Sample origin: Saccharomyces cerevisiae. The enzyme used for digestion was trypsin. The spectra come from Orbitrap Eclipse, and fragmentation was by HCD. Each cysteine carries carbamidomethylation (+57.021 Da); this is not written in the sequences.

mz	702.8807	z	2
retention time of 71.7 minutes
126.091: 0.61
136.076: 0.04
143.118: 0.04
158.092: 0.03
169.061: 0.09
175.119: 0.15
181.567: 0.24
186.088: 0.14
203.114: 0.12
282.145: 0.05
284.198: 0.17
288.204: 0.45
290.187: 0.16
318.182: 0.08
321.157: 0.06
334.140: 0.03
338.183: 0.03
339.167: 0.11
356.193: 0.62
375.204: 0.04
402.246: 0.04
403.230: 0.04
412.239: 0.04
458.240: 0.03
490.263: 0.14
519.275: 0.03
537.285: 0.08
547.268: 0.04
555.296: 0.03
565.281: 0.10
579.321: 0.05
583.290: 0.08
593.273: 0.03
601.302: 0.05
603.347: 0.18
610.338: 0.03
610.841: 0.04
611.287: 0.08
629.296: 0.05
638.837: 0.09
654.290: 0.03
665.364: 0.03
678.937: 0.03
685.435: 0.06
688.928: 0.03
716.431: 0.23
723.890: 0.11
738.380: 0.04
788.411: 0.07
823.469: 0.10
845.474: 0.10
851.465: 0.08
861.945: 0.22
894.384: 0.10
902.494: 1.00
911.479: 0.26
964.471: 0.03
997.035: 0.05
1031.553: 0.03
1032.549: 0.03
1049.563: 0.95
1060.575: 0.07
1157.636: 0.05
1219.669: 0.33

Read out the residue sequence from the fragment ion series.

For the precursor at m/z 702.8807 in charge state 2+, the neutral mass is 1403.747 Da.

y-ion ladder, read starting at the C-terminus, from H2O plus a proton (19.018):
y1 175.119: +156.101 = R
y2 288.204: +113.085 = L/I
y3 403.230: +115.026 = D
y4 490.263: +87.033 = S
y5 603.347: +113.084 = L/I
y6 716.431: +113.084 = L/I
y7 845.474: +129.043 = E
y8 902.494: +57.020 = G
y9 1049.563: +147.069 = F
y? 1219.669: +170.106 = a gap that fits A + V, or G + L/I (order open)
What is left from the last y ion to MH+: 185.09 = a gap that fits A + N, or G + Q (order open)

b ladder, starting at 1.007 for a proton, read from the N-terminus:
b2 186.088: +185.081 = a gap that fits A + N, or G + Q (order open)
b? 356.193: +170.105 = a gap that fits A + V, or G + L/I (order open)

Putting the steps together: [185.081 Da][170.105 Da]FGELLSDLR. This is not a full sequence. I and L are not distinguished.

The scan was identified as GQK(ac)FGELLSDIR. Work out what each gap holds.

Gap 185.081 -> GQ (185.080)
Gap 170.105 -> K(ac) (170.106)
Whole peptide: calculated 1403.741 Da, measured 1403.747.

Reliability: near certain
Fragment matches:
126.091	immonium K(ac)-NH3
143.118	immonium K(ac)
158.092	a2
169.061	b2-NH3
175.119	y1
186.088	b2
288.204	y2
290.187	internal K(ac)F-CO
318.182	internal K(ac)F
334.140	internal FGE
338.183	b3-H2O
339.167	b3-NH3
356.193	b3
375.204	internal K(ac)FG
403.230	y3
490.263	y4
603.347	y5
610.338	y10++
610.841	y10++ M+1
665.364	y11-H2O++
716.431	y6
845.474	y7
902.494	y8
1031.553	y9-H2O
1032.549	y9-H2O M+1
1049.563	y9
1219.669	y10